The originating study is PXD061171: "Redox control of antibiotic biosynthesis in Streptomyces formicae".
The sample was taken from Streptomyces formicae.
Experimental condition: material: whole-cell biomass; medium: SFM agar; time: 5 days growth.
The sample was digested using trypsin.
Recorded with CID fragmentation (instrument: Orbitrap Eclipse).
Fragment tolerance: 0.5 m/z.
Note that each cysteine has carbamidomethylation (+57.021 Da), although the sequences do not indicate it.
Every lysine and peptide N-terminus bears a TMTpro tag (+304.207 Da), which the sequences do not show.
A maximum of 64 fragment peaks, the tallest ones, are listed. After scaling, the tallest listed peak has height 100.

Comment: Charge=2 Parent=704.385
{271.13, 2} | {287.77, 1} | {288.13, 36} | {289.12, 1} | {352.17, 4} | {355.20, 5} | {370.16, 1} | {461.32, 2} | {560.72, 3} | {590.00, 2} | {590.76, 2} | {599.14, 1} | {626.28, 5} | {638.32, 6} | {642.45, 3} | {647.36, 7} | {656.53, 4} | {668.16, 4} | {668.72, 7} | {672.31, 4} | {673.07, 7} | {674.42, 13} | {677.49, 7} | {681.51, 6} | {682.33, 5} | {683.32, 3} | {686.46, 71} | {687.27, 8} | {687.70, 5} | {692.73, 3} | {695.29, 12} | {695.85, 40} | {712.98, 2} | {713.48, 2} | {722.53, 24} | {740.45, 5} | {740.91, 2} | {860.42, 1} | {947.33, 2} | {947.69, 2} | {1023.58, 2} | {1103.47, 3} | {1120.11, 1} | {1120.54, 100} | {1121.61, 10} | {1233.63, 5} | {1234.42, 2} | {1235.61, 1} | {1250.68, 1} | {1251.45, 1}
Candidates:
1) RSAGNTNDLR | 90%
Elemental formula: C50[13C]7H99N19[15N]2O20; Bonds covered: 2 of 9; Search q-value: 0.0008
Interpreted peaks:
288.13  y(2)
1120.54  b(8)
1233.63  b(9)
1103.47  b(8)-NH3
695.85  p-H2O++
1121.61  b(8) isotope